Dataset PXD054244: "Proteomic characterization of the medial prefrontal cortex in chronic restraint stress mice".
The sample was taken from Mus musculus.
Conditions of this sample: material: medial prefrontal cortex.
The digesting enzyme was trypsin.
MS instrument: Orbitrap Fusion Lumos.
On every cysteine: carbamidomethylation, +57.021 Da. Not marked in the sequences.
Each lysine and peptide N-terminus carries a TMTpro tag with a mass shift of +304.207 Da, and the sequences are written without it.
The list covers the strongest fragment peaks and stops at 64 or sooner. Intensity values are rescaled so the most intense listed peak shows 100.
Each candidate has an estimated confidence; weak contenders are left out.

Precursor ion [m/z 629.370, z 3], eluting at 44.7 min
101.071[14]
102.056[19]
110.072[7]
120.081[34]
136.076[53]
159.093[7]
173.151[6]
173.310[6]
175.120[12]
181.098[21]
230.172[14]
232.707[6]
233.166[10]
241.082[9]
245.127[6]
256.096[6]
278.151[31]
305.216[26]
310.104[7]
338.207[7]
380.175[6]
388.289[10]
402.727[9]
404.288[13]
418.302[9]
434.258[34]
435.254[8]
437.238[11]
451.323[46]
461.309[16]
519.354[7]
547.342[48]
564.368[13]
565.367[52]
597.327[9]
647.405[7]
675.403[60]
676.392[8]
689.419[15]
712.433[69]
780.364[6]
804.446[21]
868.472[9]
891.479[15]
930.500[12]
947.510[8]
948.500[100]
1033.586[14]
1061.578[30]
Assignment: ELQESGLIFNK
Match confidence: 99%
Competing matches: none found
Elemental formula: C73[13C]14H142N16[15N]4O25
Monoisotopic mass: 1885.0806 Da
Backbone bonds with an ion: 10 of 10
From protein: Surfeit locus protein 6 (Surf6, P70279)
Order not shown by the fragments: none
Annotation: 101.071: immonium Q, 102.056: immonium E, 120.081: immonium F, 305.216: intact tag, 434.258: b1, 451.323: y1, 519.354: a2, 547.342: b2, 565.367: y2, 647.405: a3, 675.403: b3, 712.433: y3, 804.446: b4, 891.479: b5, 930.500: b6-H2O, 948.500: b6, 1033.586: a7, 1061.578: b7